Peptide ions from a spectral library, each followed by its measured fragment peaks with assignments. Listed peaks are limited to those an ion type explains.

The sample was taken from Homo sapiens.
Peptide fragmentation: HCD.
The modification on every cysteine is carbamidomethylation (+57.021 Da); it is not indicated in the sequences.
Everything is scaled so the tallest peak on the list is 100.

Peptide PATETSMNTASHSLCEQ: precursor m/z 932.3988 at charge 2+
130.0504 23 y1-NH3
133.0432 14 C(cam) immonium
141.1025 97 a2
147.0764 16 y1
169.0972 100 b2
173.0921 20 internal AT
231.0978 15 internal TE
252.1337 13 b3-H2O
258.1083 64 y2-H2O
270.1446 79 b3
276.1197 17 y2
290.0798 70 internal CE
332.1454 16 internal TET
381.1751 23 b4-H2O
399.1883 95 b4
436.1508 83 y3
482.2249 27 b5-H2O
500.2331 28 b5
569.2545 25 b6-H2O
587.2655 24 b6
700.2950 15 b7-H2O
706.3185 15 b14-NH3^2
773.3242 73 y6
786.3345 21 b15-NH3^2
794.8340 15 b15^2
859.3617 56 b16^2
860.3546 67 y7
914.3701 14 y8-NH3
923.3945 61 precursor-H2O^2
923.8782 83 precursor-NH3^2
1146.4713 48 y10
1228.5466 19 b12
1277.5093 56 y11
1364.5674 84 y12
1428.6152 21 b14
Confidence: secure, 99%

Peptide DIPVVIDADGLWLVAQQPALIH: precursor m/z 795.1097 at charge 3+
110.0720 7 H immonium
156.0774 29 y1
159.0922 40 W immonium
169.0977 6 internal PA
169.1341 15 internal PV-CO
185.1655 5 internal VI-CO
197.1292 21 internal PV
200.1038 11 internal AQ
201.1241 43 a2
213.1605 5 internal VI
229.1190 11 b2
257.1252 7 internal QQ
269.1617 18 y2
282.1822 18 internal PAL
296.1979 19 internal PVV
299.1725 9 internal VAQ
326.1721 10 b3
328.1609 8 internal AQQ
382.2467 11 y3
395.2675 17 internal PALI
409.2824 7 internal IPVV
425.2415 11 b4
453.2845 5 y4
506.3000 7 b5-H2O
524.3103 25 b5
550.3370 100 y5
637.3951 5 b6
661.3706 33 y6-NH3
678.3961 10 y6
789.4299 24 precursor-NH3^3
806.4554 15 y7
877.4922 47 y8
976.5611 24 y9
1089.6460 8 y10
Confidence: secure, 98%

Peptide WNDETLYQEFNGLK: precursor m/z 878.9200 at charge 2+
120.0817 28 F immonium
129.1031 23 y1-H2O
130.0868 9 y1-NH3
136.0764 27 Y immonium
147.1136 15 y1
159.0926 78 W immonium
284.1041 38 b2-NH3
301.1311 14 b2
317.2206 11 y3
399.1325 27 b3-NH3
416.1584 15 b3
431.2630 18 y4
528.1743 13 b4-NH3
578.3347 20 y5
629.2260 16 b5-NH3
707.3775 26 y6
818.4138 22 y7-NH3
835.4391 38 y7
998.4994 100 y8
1111.5852 42 y9
1212.6339 44 y10
1341.6688 12 y11
1456.7053 33 y12
1570.7612 13 y13
Confidence: secure, 99%